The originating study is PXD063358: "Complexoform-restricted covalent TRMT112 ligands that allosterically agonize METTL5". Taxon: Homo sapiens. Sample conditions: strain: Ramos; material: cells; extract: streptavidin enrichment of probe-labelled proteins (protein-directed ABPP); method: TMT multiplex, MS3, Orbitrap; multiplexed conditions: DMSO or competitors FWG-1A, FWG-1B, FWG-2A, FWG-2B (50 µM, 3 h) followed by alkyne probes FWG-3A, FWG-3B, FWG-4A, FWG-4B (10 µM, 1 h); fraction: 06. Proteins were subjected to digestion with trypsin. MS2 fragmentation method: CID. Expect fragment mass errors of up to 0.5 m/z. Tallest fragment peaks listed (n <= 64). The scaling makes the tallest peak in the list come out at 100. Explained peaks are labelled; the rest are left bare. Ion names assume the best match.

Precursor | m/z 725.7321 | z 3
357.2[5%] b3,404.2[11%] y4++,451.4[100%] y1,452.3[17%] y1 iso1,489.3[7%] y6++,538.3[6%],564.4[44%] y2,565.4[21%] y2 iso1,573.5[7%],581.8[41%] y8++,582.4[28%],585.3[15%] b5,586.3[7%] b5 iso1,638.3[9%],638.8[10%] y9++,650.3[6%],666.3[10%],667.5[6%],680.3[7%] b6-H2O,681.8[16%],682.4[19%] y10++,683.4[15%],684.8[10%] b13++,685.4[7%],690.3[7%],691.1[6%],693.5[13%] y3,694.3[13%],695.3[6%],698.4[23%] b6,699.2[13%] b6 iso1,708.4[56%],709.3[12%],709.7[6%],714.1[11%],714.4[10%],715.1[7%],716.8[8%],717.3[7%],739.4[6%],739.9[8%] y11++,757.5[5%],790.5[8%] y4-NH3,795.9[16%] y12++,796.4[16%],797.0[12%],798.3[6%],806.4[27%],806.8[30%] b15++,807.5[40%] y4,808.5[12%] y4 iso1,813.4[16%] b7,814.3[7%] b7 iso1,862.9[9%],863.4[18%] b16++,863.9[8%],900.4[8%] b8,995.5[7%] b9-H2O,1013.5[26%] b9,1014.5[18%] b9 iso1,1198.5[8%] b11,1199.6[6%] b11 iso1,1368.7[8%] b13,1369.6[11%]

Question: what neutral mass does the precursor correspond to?
2174.174 Da, where the mass equals 3 times (m/z − 1.00728).

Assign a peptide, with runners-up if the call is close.
  LQDDILDSLGQGINELK(tmtpro), 0.99

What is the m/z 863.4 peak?
m/z 863.4 is labelled b16++, which refers to the first 16 residues (LQDDILDSLGQGINEL), charge 2+.